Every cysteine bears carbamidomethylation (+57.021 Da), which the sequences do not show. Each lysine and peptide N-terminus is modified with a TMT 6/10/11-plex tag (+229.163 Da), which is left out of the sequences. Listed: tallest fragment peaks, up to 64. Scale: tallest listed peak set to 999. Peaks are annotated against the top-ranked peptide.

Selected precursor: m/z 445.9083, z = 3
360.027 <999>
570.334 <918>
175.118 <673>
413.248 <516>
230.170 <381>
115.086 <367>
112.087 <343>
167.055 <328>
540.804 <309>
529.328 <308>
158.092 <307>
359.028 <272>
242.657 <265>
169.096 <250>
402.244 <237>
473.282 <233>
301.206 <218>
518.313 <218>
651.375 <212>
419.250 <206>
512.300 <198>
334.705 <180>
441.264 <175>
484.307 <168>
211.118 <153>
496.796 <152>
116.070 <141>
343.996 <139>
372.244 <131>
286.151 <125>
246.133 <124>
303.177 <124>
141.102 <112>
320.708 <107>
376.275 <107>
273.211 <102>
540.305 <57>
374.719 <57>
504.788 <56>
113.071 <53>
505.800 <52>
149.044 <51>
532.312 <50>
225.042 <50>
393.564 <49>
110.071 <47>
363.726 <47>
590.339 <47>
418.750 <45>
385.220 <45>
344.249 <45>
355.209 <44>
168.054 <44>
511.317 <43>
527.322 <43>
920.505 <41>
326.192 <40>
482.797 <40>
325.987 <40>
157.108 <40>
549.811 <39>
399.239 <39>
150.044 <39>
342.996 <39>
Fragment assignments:
y6	570.334
y1	175.118
precursor-H3PO4+++	413.248
whole tag	230.170
imm R-NH3	112.087
y1-NH3	158.092
int(PA)	169.096
y4	402.244
y5	473.282
b1	301.206
b4-H3PO4	512.300
b5-H3PO4++	334.705
b3-H3PO4	441.264
b9-H3PO4++	496.796
b2	372.244
y3-NH3	286.151
y3	303.177
int(PA-CO)	141.102
a1	273.211
b10-H3PO4++	532.312
b7-H3PO4++	418.750
y4-NH3	385.220
a2	344.249
y7-NH3++	355.209
y1-H2O	157.108
y8++	399.239
Peptide call: AAS[+79.9663]ARPAVGAR - 0.99
Molecular formula: C50[13C]4H96N18[15N]O18P | Cleavages seen: 8 of 10 | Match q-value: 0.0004 | Observed mass: 1334.703 Da | Order taken from the database: A4-R5, G9-A10

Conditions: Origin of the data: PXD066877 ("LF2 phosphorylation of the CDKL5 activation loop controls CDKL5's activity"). The sample is from Chlamydomonas reinhardtii. Proteolytic enzyme: trypsin. Peptides were fragmented with HCD.